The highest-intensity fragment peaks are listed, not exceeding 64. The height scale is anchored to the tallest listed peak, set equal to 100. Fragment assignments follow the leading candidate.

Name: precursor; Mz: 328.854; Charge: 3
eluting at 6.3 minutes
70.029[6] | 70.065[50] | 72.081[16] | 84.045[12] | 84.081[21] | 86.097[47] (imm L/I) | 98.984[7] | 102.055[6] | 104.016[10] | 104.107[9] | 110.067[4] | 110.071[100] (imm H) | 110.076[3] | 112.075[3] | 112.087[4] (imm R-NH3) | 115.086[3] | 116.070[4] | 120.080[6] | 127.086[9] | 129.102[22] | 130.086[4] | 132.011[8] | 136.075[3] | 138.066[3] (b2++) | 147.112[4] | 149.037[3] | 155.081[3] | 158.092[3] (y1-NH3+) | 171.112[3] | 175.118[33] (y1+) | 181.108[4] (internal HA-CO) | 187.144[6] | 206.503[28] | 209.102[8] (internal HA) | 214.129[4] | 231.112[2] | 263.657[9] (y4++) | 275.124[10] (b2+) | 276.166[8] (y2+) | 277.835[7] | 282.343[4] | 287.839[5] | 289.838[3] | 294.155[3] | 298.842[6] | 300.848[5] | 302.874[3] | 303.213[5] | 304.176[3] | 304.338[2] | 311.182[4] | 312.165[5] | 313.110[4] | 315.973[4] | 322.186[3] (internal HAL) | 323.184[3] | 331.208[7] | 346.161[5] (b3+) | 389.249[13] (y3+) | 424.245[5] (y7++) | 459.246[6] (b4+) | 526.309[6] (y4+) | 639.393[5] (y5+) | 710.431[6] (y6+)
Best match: HHALHLTR
Estimated confidence: almost certain
Modifications: none; Calculated mass: 983.5413 Da; Matched intensity: 45%; Bond coverage: 7 of 7; Source protein: Methylcrotonoyl-CoA carboxylase beta chain, mitochondrial (Mccc2, Q3ULD5); Protein's organism: Mus musculus

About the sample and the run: The sample was obtained from Mus musculus. Recorded for this sample: treatment: anti-MCCA antibody pull-down. Cleaved with trypsin. The spectra come from Q Exactive, and fragmentation was by HCD.